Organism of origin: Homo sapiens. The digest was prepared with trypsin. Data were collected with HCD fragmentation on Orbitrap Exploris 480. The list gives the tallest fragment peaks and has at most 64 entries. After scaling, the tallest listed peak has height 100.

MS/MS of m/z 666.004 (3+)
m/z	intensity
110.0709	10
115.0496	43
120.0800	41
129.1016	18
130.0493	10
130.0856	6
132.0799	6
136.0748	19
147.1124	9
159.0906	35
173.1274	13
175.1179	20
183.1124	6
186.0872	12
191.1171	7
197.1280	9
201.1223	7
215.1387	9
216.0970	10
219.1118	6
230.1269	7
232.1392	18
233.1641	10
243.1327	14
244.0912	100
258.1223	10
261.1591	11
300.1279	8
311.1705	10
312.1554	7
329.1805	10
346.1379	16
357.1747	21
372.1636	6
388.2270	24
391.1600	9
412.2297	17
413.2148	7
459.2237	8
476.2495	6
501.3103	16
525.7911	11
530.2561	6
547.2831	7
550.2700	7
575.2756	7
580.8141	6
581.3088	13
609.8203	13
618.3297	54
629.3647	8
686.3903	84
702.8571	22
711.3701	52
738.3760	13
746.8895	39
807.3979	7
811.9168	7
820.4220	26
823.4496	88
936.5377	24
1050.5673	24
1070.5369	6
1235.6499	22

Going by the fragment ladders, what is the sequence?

Neutral mass 1994.990 Da (precursor m/z 666.004, 3+).

Stepping through the y ions from the C-terminus, beginning from water plus a proton (19.018):
y1 175.1179: +156.1001 = R
y2 232.1392: +57.0213 = G
y 388.2270: +156.0878 = a mass that would fit R, or G + V
y 501.3103: +113.0833 = L/I
y 629.3647: +128.0544 = Q
y 686.3903: +57.0256 = G
y 823.4496: +137.0593 = H
y 936.5377: +113.0881 = L/I
y 1050.5673: +114.0296 = N
y 1235.6499: +185.0826 = a mass that would fit A + N, or G + Q
Subtracting the last y ion from MH+: 760.35 = a stretch that the mass alone does not identify

b ions read from the N-terminal end; the starting point is a proton (1.007):
b 115.0496: +114.0423 = a mass that would fit N, or G + G
b 244.0912: +129.0416 = E
b 357.1747: +113.0835 = L/I
b 575.2756: +218.1009 = a mass that would fit A + F

Given the precursor mass, the b ion at 575.2756 and the y ion at 1235.6499 break bonds that are 186.08 apart: W

That gives [114.0423]EL[218.1009]W[185.0826]NLHGQL[156.0878]GR; these steps do not settle the rest. L stands for leucine or isoleucine, which have the same mass.

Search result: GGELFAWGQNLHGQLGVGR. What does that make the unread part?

GG weighs 114.043, for the gap of 114.0423.
FA weighs 218.106, for the gap of 218.1009.
GQ weighs 185.080, for the gap of 185.0826.
GV weighs 156.090, for the gap of 156.0878.
Its calculated mass is 1995.007 Da, and the precursor gives 1994.990.

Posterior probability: 0.99
Matched peaks: 175.1179 = y1, 232.1392 = y2, 388.2270 = y4, 501.3103 = y5, 629.3647 = y6, 686.3903 = y7, 823.4496 = y8, 412.2297 = y8^2, 936.5377 = y9, 1050.5673 = y10, 525.7911 = y10^2, 1235.6499 = y12, 618.3297 = y12^2, 711.3701 = y13^2, 746.8895 = y14^2, 820.4220 = y15^2, 115.0496 = b2, 244.0912 = b3, 357.1747 = b4, 575.2756 = b6, 581.3088 = y11-NH3^2, 609.8203 = y12-NH3^2, 702.8571 = y13-NH3^2, 738.3760 = y14-NH3^2, 216.0970 = a3, 329.1805 = a4, 547.2831 = a6, 186.0872 = internal GQ, 191.1171 = internal FA-CO, 215.1387 = internal EL-CO, 219.1118 = internal FA, 230.1269 = internal AW-CO, 233.1641 = internal LF-CO, 243.1327 = internal EL, 258.1223 = internal AW, 261.1591 = internal LF, 300.1279 = internal GQN, 372.1636 = internal WGQ, 413.2148 = internal GQNL, 110.0709 = imm(H), 120.0800 = imm(F), 159.0906 = imm(W)